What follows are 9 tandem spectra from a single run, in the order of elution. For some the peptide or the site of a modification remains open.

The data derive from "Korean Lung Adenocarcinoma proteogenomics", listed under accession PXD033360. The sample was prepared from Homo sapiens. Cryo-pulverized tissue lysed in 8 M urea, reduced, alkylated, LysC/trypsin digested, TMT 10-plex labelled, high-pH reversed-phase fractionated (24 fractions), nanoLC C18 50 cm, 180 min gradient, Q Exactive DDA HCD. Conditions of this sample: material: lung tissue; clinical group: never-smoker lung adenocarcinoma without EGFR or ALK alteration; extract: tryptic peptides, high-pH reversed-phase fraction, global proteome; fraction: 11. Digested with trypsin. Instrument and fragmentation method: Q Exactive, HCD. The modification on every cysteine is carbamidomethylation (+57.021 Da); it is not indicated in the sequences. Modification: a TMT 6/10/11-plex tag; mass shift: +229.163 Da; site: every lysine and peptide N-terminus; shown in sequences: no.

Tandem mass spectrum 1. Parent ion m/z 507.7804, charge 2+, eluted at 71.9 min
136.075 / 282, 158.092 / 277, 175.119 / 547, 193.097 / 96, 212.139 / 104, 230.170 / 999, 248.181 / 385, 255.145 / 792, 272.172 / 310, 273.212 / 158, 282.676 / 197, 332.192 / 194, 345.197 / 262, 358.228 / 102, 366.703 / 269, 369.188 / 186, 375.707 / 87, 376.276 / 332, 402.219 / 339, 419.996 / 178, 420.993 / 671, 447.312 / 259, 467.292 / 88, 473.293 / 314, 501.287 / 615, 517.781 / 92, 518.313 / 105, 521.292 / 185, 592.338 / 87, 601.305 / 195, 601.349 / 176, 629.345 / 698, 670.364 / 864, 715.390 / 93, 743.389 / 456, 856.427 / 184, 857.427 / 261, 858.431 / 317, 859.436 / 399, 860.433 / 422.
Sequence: DGVQNPR
Posterior probability: 99%
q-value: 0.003
Source protein: Complement C3 (C3, P01024)
Location: 309-315
Protein's organism: Homo sapiens
Interpreted peaks:
| m/z | ion |
|---|---|
| 158.092 | y1-NH3+ |
| 175.119 | y1+ |
| 230.170 | whole tag |
| 255.145 | y2-NH3+ |
| 272.172 | y2+ |
| 345.197 | b1+ |
| 369.188 | y3-NH3+ |
| 402.219 | b2+ |
| 473.293 | a3+ |
| 501.287 | b3+ |
| 601.349 | a4+ |
| 629.345 | b4+ |
| 670.364 | y6+ |
| 715.390 | a5+ |
| 743.389 | b5+ |

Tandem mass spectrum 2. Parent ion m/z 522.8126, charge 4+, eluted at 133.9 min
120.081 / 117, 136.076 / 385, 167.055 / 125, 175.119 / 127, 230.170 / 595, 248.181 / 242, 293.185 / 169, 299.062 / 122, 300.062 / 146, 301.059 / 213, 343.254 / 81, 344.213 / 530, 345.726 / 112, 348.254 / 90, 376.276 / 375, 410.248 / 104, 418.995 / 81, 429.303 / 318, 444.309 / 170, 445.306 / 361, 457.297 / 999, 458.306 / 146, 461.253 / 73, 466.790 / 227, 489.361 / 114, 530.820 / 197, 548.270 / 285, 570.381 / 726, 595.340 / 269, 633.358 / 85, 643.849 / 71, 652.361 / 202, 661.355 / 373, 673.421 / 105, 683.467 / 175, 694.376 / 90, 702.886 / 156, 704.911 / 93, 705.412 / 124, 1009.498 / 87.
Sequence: NILLTNEQLESARK picked at isotope +1
Posterior probability: 99%
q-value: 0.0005
Source protein: Sideroflexin-1 (SFXN1, Q9H9B4)
Location: 36-49
Protein's organism: Homo sapiens
Interpreted peaks:
| m/z | ion |
|---|---|
| 230.170 | whole tag |
| 344.213 | b1+ |
| 345.726 | y4++ |
| 376.276 | y1+ |
| 410.248 | y5++ |
| 429.303 | a2+ |
| 457.297 | b2+ |
| 466.790 | y6++ |
| 530.820 | y7++ |
| 570.381 | b3+ |
| 595.340 | y8++ |
| 643.849 | y9-NH3++ |
| 652.361 | y9++ |
| 673.421 | y4-NH3+ |
| 683.467 | b4+ |
| 694.376 | y10-NH3++ |
| 702.886 | y10++ |

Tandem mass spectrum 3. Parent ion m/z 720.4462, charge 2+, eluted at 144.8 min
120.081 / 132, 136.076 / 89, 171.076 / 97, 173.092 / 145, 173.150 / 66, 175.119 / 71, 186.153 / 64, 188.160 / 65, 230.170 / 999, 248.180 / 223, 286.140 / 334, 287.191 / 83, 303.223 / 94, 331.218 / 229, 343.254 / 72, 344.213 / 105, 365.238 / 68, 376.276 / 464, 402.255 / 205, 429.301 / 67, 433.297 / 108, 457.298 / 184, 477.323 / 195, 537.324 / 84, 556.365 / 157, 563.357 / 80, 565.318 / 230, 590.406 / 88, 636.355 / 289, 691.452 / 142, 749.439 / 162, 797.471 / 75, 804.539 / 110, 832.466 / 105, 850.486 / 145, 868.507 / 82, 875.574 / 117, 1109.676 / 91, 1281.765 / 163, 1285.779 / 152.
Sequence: TAYALTLTK
Posterior probability: 99%
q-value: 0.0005
Interpreted peaks:
| m/z | ion |
|---|---|
| 136.076 | imm. Y |
| 230.170 | whole tag |
| 303.223 | a1+ |
| 331.218 | b1+ |
| 376.276 | y1+ |
| 402.255 | b2+ |
| 477.323 | y2+ |
| 537.324 | a3+ |
| 565.318 | b3+ |
| 590.406 | y3+ |
| 636.355 | b4+ |
| 691.452 | y4+ |
| 749.439 | b5+ |
| 804.539 | y5+ |
| 850.486 | b6+ |
| 875.574 | y6+ |
| 1109.676 | y8+ |

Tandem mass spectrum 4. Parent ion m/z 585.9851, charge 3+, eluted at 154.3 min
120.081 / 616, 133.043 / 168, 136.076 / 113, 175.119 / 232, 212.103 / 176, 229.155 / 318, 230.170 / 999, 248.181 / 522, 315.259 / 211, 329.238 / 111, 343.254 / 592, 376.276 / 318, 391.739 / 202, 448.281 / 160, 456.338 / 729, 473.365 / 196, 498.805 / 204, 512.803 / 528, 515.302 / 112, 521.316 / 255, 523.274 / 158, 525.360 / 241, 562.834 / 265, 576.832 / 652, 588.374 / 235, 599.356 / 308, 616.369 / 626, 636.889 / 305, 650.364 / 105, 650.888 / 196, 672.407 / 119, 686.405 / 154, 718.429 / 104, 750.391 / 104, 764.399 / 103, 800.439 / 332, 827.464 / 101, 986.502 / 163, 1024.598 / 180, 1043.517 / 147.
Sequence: ILCPGGEGFRPNPI
Posterior probability: 99%
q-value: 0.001
Source protein: Fibrillin-1 (FBN1, P35555)
Location: 1587-1600
Protein's organism: Homo sapiens
Interpreted peaks:
| m/z | ion |
|---|---|
| 120.081 | imm. F |
| 133.043 | imm. C(cam) |
| 212.103 | internal-PGG |
| 229.155 | y2+ |
| 230.170 | whole tag |
| 315.259 | a1+ |
| 343.254 | b1+ |
| 456.338 | b2+ |
| 588.374 | a3+ |
| 616.369 | b3+ |
| 764.399 | b12++ |
| 800.439 | y7+ |
| 827.464 | b6+ |
| 986.502 | y9+ |
| 1043.517 | y10+ |

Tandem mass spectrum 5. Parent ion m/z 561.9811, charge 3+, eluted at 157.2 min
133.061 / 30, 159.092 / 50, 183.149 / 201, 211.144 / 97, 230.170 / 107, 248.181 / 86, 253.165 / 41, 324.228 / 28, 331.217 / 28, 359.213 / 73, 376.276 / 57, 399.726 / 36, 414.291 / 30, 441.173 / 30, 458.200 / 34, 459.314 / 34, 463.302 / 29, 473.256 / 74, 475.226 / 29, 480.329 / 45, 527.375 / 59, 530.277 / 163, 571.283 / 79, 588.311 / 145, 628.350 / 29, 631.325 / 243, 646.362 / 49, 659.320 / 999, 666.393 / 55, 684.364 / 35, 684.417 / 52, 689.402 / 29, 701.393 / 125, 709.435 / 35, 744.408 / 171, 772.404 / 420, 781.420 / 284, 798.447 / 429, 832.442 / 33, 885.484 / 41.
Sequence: ENGELLPILRGEN picked at isotope +1
Posterior probability: 99%
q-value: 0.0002
Source protein: Glutaredoxin-3 (GLRX3, O76003)
Location: 323-335
Protein's organism: Homo sapiens
Interpreted peaks:
| m/z | ion |
|---|---|
| 133.061 | y1+ |
| 183.149 | internal-LP-CO |
| 211.144 | internal-LP |
| 230.170 | whole tag |
| 324.228 | internal-LLP |
| 331.217 | a1+ |
| 359.213 | b1+ |
| 399.726 | y7++ |
| 458.200 | y4-NH3+ |
| 473.256 | b2+ |
| 475.226 | y4+ |
| 480.329 | internal-PILR |
| 530.277 | b3+ |
| 571.283 | y5-NH3+ |
| 588.311 | y5+ |
| 631.325 | a4+ |
| 659.320 | b4+ |
| 666.393 | internal-PILRGE |
| 684.364 | y6-NH3+ |
| 701.393 | y6+ |
| 744.408 | a5+ |
| 772.404 | b5+ |
| 781.420 | y7-NH3+ |
| 798.447 | y7+ |
| 885.484 | b6+ |

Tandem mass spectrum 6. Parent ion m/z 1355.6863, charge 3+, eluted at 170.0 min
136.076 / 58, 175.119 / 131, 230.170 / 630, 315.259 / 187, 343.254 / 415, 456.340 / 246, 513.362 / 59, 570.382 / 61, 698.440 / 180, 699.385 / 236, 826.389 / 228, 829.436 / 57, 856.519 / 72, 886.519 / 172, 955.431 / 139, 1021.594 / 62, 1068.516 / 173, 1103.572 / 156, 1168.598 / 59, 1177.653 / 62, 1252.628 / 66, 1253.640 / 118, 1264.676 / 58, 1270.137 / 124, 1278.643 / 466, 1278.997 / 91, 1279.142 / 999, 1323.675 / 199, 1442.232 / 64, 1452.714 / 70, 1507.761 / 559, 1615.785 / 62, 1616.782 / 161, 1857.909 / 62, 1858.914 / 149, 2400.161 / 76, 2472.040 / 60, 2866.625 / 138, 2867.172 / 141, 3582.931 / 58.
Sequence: LLGGQTSYQSAGDPKEDELYEAAIIETNCIYR picked at isotope +2
Posterior probability: 99%
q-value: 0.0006
Source protein: Supervillin (SVIL, O95425)
Location: 1536-1567
Protein's organism: Homo sapiens
Interpreted peaks:
| m/z | ion |
|---|---|
| 136.076 | imm. Y |
| 175.119 | y1+ |
| 230.170 | whole tag |
| 315.259 | a1+ |
| 343.254 | b1+ |
| 456.340 | b2+ |
| 513.362 | b3+ |
| 570.382 | b4+ |
| 698.440 | b5+ |
| 699.385 | internal-DPKE |
| 826.389 | y6+ |
| 886.519 | b7+ |
| 955.431 | y7+ |
| 1068.516 | y8+ |
| 1103.572 | b17++ |
| 1177.653 | b9+ |
| 1252.628 | y10+ |
| 1253.640 | y10+ isotope |
| 1264.676 | b10+ |
| 1270.137 | y19-NH3++ |
| 1278.643 | y19++ |
| 1279.142 | y19++ isotope |
| 1323.675 | y11+ |
| 1452.714 | y12+ |
| 1507.761 | b13+ |
| 1615.785 | y13+ |
| 1616.782 | y13+ isotope |
| 1857.909 | y15+ |
| 1858.914 | y15+ isotope |

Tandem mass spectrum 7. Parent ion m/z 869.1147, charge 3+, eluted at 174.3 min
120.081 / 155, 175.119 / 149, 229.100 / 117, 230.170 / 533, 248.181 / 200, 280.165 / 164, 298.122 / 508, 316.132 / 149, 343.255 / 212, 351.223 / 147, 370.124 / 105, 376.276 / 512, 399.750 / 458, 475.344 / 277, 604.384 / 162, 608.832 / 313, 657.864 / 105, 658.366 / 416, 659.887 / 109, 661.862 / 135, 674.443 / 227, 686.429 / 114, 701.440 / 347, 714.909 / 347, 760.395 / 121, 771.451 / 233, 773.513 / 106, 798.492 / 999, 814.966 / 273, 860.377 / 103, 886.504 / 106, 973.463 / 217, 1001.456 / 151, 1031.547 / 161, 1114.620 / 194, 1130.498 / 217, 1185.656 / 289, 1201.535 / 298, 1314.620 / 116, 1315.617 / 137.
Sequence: IFLAVANSM(ox)AFQNDIFEWSR picked at isotope +1
Posterior probability: 30%
Interpreted peaks:
| m/z | ion |
|---|---|
| 120.081 | imm. F |
| 175.119 | y1+ |
| 230.170 | whole tag |
| 343.255 | b1+ |
| 674.443 | b4+ |
| 773.513 | b5+ |
| 1001.456 | y17++ |

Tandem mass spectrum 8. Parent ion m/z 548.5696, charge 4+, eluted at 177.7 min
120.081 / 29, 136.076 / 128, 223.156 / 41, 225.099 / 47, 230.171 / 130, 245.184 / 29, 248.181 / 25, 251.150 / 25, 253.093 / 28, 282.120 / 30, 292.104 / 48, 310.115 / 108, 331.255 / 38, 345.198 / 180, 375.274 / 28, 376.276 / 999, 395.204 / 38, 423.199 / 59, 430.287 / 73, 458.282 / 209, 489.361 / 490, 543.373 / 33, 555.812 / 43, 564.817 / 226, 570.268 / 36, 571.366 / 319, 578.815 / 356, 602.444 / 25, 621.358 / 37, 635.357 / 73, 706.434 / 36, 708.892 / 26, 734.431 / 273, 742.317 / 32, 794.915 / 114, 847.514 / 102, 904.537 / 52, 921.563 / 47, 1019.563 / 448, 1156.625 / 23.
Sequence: DILYIGDHIFGDILK picked at isotope +1
Posterior probability: 99%
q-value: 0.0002
Interpreted peaks:
| m/z | ion |
|---|---|
| 120.081 | imm. F |
| 136.076 | imm. Y |
| 223.156 | internal-HI-CO |
| 225.099 | internal-DH-CO |
| 230.171 | whole tag |
| 245.184 | y2++ |
| 251.150 | internal-HI |
| 253.093 | internal-DH |
| 310.115 | internal-GDH |
| 345.198 | b1+ |
| 376.276 | y1+ |
| 423.199 | internal-IGDH |
| 430.287 | a2+ |
| 458.282 | b2+ |
| 489.361 | y2+ |
| 543.373 | a3+ |
| 571.366 | b3+ |
| 578.815 | b8++ |
| 602.444 | y3+ |
| 635.357 | b9++ |
| 706.434 | a4+ |
| 708.892 | b10++ |
| 734.431 | b4+ |
| 794.915 | b12++ |
| 847.514 | b5+ |
| 904.537 | b6+ |
| 921.563 | y6+ |
| 1019.563 | b7+ |
| 1156.625 | b8+ |

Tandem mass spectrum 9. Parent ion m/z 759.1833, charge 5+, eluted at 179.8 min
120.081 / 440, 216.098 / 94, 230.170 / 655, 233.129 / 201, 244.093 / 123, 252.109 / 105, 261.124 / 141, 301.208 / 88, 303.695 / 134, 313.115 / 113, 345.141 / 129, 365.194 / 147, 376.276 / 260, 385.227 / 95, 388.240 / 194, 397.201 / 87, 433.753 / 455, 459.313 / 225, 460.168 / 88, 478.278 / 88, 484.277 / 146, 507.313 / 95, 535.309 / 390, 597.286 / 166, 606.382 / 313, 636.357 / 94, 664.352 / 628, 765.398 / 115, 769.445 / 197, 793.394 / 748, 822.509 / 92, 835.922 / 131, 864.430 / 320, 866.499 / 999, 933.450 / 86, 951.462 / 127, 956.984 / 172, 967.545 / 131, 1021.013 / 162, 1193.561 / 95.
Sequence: ASFEEASNQLINHIEQFLDTNETPYFM(ox)K picked at isotope +1
Posterior probability: 60%
Lower-ranked matches: ASFEEASNQLINHIEQFLDTNETP(ox)YFMK picked at isotope +1 30%
Source protein: X-ray repair cross-complementing protein 5 (XRCC5, P13010)
Location: 607-634
Protein's organism: Homo sapiens
Interpreted peaks, taking the likeliest candidate:
| m/z | ion |
|---|---|
| 120.081 | imm. F |
| 216.098 | internal-TN |
| 230.170 | whole tag |
| 233.129 | internal-PY-CO |
| 244.093 | internal-NE |
| 252.109 | internal-NH |
| 261.124 | internal-PY |
| 301.208 | b1+ |
| 345.141 | internal-TNE |
| 365.194 | internal-INH |
| 376.276 | y1+ |
| 388.240 | b2+ |
| 459.313 | y2-CH4SO+ |
| 460.168 | internal-DTNE |
| 478.278 | internal-LINH |
| 507.313 | a3+ |
| 535.309 | b3+ |
| 606.382 | y3-CH4SO+ |
| 636.357 | a4+ |
| 664.352 | b4+ |
| 765.398 | a5+ |
| 769.445 | y4-CH4SO+ |
| 793.394 | b5+ |
| 835.922 | b13++ |
| 864.430 | b6+ |
| 866.499 | y5-CH4SO+ |
| 933.450 | b7-H2O+ |
| 951.462 | b7+ |
| 956.984 | b15++ |
| 967.545 | y6-CH4SO+ |
| 1021.013 | b16++ |
| 1193.561 | b9+ |